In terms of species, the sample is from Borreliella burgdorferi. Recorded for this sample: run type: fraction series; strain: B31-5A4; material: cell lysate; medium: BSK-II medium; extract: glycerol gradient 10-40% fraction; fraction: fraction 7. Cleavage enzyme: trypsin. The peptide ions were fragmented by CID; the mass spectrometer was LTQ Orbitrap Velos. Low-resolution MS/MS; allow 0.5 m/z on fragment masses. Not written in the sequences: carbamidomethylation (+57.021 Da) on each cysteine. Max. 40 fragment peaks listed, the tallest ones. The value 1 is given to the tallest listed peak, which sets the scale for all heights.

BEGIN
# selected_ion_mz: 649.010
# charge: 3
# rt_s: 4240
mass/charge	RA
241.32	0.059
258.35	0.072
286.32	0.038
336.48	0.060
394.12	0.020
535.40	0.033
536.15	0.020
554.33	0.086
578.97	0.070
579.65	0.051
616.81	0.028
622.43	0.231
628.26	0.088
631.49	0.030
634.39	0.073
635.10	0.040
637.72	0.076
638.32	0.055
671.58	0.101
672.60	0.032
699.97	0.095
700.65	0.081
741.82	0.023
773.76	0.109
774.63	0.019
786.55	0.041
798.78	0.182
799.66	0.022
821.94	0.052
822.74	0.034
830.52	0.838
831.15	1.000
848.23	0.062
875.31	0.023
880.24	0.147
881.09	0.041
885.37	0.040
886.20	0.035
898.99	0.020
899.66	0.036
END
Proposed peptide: WVNM[Oxidation]IESGIIDPAKVTR
Probability: 0.99
Mods: oxidation on M4; Monoisotopic mass: 1944.0139 Da; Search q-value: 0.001; Protein: Chaperonin GroEL (groEL, P0C923); Position in protein: 485-501; Protein's organism: Borreliella burgdorferi
Identified fragments:
mz,ion
286.32,b(2)
535.40,y(10)^2+
554.33,y(15)^3+
578.97,y(11)^2+
671.58,y(6)
672.60,y(6) 13C
699.97,y(13)^2+
773.76,y(14)^2+
830.52,y(15)^2+
880.24,y(16)^2+
899.66,y(8)